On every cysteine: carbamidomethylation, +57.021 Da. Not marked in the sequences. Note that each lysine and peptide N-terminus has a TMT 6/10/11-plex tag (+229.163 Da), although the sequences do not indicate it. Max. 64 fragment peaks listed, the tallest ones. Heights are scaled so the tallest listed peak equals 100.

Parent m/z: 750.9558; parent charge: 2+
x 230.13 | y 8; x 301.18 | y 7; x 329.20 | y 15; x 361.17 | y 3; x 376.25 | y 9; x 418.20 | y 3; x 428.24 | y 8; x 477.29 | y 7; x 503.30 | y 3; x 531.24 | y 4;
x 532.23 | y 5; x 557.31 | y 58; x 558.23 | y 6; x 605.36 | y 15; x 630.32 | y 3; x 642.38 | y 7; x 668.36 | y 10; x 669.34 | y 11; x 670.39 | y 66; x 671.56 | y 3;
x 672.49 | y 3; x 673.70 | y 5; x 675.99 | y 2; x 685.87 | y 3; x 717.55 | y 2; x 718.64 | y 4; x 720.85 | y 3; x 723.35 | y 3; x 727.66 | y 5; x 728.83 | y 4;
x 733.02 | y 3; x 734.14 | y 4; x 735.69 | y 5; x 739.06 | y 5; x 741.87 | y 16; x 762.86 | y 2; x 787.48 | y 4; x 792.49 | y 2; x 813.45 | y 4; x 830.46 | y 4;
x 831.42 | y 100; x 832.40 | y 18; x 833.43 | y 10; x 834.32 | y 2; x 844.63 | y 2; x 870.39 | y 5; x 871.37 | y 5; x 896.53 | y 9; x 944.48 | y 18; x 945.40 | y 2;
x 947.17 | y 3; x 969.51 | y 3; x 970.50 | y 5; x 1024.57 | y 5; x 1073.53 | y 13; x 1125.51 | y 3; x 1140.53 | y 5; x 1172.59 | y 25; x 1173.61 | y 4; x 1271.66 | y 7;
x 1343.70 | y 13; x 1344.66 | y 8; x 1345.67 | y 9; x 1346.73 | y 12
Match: VVEIPEGATK
Probability correct: 0.99
PTMs: only the fixed ones | Mass error: +0.4 ppm | Matched intensity: 68% | Bond coverage: 7 of 9 | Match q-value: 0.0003 | Source protein: Thrombospondin type-1 domain-containing protein 4 (THSD4, Q6ZMP0) | Residues: 430-439 | Precursor neutral mass: 1499.897 Da | Stretches of unproven order: P5-E6, G7-A8
Matched peaks: 301.18 a1 | 329.20 b1 | 376.25 y1 | 428.24 b2 | 477.29 y2 | 531.24 y3-17 | 557.31 b3 | 558.23 b3 isotope | 605.36 y4 | 642.38 a4 | 670.39 b4 | 671.56 b4 isotope | 741.87 p-18^2+ | 813.45 y6-18 | 831.42 y6 | 832.40 y6 isotope | 896.53 b6 | 944.48 y7 | 945.40 y7 isotope | 1024.57 b8 | 1073.53 y8 | 1125.51 b9 | 1172.59 y9 | 1173.61 y9 isotope

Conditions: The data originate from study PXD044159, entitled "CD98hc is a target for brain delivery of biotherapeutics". Sampled organism(s): Homo sapiens. Digestion was done with trypsin. How were the spectra acquired? On Orbitrap Fusion, using CID. The fragment scans are low resolution (about ±0.5 m/z).